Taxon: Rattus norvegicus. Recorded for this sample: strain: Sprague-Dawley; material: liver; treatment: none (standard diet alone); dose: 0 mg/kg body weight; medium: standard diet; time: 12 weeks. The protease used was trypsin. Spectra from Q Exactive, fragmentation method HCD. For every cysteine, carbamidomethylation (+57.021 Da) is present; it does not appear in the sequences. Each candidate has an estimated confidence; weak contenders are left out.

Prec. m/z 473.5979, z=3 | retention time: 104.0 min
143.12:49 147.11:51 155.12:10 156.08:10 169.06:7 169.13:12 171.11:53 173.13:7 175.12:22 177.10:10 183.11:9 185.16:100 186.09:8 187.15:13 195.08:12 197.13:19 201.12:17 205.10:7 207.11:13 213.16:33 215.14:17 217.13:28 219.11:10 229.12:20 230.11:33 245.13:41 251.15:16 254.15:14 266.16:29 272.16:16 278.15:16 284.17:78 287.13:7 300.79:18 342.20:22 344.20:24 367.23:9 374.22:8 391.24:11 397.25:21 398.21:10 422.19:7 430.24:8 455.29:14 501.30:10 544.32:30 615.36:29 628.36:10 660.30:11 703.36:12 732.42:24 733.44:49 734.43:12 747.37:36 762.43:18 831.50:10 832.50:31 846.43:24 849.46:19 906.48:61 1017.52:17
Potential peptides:
- LGLTQGSFAFIHK | almost certain, 99%
Theoretical neutral mass: 1417.7718 Da
Error: +0.1 ppm
Intensity explained: 36%
Observed mass: 1417.772 Da
Peak labels: y1 at 147.11, y2 at 284.17, y3 at 397.25, y4 at 544.32, y5 at 615.36, y6 at 762.43, y7 at 849.46, y8 at 906.48, b2 at 171.11, y2-H2O at 266.16, y9-NH3 at 1017.52, b4-H2O at 367.23, a2 at 143.12, int(GLT) at 272.16, int(TQG) at 287.13